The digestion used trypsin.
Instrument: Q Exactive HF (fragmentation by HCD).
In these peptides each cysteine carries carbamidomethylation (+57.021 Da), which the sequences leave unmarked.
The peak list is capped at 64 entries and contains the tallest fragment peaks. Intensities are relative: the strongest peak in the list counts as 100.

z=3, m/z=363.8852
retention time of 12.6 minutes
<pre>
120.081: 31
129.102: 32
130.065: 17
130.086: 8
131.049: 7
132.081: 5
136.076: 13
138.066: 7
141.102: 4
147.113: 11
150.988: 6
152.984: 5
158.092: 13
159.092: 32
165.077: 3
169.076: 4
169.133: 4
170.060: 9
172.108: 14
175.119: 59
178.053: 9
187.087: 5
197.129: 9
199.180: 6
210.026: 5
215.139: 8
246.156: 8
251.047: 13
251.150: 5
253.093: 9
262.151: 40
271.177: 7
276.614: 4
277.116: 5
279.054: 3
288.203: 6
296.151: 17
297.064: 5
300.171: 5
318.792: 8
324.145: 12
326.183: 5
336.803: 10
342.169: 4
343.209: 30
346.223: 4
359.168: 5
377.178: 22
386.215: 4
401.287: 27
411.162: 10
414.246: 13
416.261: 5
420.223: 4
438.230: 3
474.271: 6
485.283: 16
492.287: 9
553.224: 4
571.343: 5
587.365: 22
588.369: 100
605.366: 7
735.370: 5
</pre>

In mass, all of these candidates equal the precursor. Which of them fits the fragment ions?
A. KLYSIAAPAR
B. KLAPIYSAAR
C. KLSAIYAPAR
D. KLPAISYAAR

Answer: A
b and y ions with a match: 8 for A, 2 for B, 5 for C and 2 for D.

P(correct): 99%
Annotated peaks:
m/z 175.12: y1
m/z 246.16: y2
m/z 343.21: y3
m/z 172.11: y3++
m/z 414.25: y4
m/z 485.28: y5
m/z 492.29: b4
m/z 605.37: b5
m/z 158.09: y1-NH3
m/z 326.18: y3-NH3
m/z 474.27: b4-H2O
m/z 136.08: Y immonium